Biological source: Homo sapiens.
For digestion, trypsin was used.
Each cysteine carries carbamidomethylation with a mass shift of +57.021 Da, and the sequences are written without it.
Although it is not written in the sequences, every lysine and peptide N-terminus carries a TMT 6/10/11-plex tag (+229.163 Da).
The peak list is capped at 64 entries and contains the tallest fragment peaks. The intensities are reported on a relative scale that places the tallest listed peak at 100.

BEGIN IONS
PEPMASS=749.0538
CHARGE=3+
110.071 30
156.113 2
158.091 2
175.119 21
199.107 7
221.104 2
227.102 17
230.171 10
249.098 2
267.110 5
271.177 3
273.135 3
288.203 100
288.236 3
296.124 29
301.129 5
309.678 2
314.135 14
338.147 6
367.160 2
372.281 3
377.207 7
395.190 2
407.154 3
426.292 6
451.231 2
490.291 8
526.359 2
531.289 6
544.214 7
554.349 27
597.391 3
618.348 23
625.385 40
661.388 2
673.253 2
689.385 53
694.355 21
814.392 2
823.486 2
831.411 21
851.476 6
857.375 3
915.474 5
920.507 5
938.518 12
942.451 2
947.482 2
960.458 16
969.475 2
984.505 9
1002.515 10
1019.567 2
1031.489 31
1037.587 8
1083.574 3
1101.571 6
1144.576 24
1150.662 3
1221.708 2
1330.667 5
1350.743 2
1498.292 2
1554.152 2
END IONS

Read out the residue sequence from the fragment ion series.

Neutral precursor mass: 2244.140 Da, from m/z 749.0538 at charge 3+.

The y ladder begins at 19.018 (water plus a proton) and is read from the C-terminus:
y1 175.119: +156.101 = R
y2 288.203: +113.084 = L/I
y4 531.289: +243.086 = a gap, perhaps D + Q, or E + N, or G + W
y5 694.355: +163.066 = Y
y6 831.411: +137.056 = H
y7 960.458: +129.047 = E
y8 1031.489: +71.031 = A
y9 1144.576: +113.087 = L/I
y? 1330.667: +186.091 = a gap, perhaps W, or S + V
Between the last y ion and the whole peptide (MH+): 914.48 = a stretch that the mass alone does not identify

Stepping through the b ions from the N-terminus, beginning from a proton (1.007):
b1 377.207: +376.200 = M(+15.99) with the terminal +229.16
b2 490.291: +113.084 = L/I
b3 618.348: +128.057 = Q
b4 689.385: +71.037 = A
b6 915.474: +226.089 = a gap, perhaps E + P
b7 1002.515: +87.041 = S
b8 1101.571: +99.056 = V

Putting the steps together: M[Oxidation]LQA[226.089 Da]SVLAEHY[243.086 Da]LR. This is not a full sequence. L is written for L/I.

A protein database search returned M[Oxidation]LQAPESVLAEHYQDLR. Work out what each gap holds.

PE accounts for the 226.089 gap (calc. 226.095).
QD accounts for the 243.086 gap (calc. 243.086).
The whole peptide comes to 2244.141 Da, against 2244.140 measured.

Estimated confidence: 99%
Fragment annotation: 175.119 = y1; 288.203 = y2; 531.289 = y4; 694.355 = y5; 831.411 = y6; 960.458 = y7; 1031.489 = y8; 1144.576 = y9; 1330.667 = y11; 377.207 = b1; 490.291 = b2; 618.348 = b3; 689.385 = b4; 915.474 = b6; 1002.515 = b7; 1101.571 = b8; 158.091 = y1-17; 271.177 = y2-17; 942.451 = y7-18; 426.292 = b2-64; 554.349 = b3-64; 625.385 = b4-64; 938.518 = b7-64; 984.505 = b7-18; 1037.587 = b8-64; 1083.574 = b8-18; 1150.662 = b9-64; 1221.708 = b10-64; 1350.743 = b11-64; 661.388 = a4; 199.107 = internal PE-28; 227.102 = internal PE; 249.098 = internal EH-18; 267.110 = internal EH; 273.135 = internal HY-28; 296.124 = internal PES-18; 301.129 = internal HY; 314.135 = internal PES; 338.147 = internal AEH; 407.154 = internal YQD; 451.231 = internal LAEH; 544.214 = internal HYQD; 110.071 = imm H; 230.171 = intact tag